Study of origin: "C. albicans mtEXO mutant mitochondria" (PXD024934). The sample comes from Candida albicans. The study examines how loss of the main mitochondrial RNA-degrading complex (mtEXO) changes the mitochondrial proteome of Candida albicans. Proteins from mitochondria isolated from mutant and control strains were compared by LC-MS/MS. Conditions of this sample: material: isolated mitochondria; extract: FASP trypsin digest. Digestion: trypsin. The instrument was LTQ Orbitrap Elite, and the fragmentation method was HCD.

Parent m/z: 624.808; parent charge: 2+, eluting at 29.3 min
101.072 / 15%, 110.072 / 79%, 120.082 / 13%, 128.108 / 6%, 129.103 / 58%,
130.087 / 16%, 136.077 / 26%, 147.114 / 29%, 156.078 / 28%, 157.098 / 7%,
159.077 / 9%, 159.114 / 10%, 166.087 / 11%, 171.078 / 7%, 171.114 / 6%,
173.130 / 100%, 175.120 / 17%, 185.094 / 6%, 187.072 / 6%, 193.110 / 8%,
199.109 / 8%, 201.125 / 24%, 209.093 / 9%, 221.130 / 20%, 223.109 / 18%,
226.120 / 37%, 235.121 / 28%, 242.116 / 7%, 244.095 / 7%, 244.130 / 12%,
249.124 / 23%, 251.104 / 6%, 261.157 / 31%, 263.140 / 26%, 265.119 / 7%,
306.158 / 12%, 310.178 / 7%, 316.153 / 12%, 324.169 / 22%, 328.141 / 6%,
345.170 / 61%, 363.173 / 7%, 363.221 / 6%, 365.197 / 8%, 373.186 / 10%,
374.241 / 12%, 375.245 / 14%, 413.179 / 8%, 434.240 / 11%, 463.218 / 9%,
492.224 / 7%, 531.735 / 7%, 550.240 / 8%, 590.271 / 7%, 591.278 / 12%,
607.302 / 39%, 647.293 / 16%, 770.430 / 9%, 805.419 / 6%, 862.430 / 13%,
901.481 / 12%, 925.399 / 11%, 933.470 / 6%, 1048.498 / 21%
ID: TVDAGTIQDSNK
Confidence: very strong
Elemental formula: C50H85N15O22
Calculated monoisotopic mass: 1247.5994 Da
Intensity explained: 33%
Backbone bonds with an ion: 7 of 11
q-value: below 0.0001
Source protein: Uncharacterized protein (CAALFM_C111200WA, A0A1D8PF42)
Taxon: Candida albicans
Observed mass: 1247.601 Da
Order not shown by the fragments: T1-V2, G5-I7, D9-S10
Fragment ions: 101.072 = imm Q, 129.103 = y_1-18, 130.087 = y_1-17, 147.114 = y_1, 173.130 = a_2, 201.125 = b_2, 244.095 = internal DAG, 244.130 = y_2-17, 261.157 = y_2, 316.153 = b_3, 463.218 = y_4, 591.278 = y_5, 862.430 = y_8, 933.470 = y_9, 1048.498 = y_10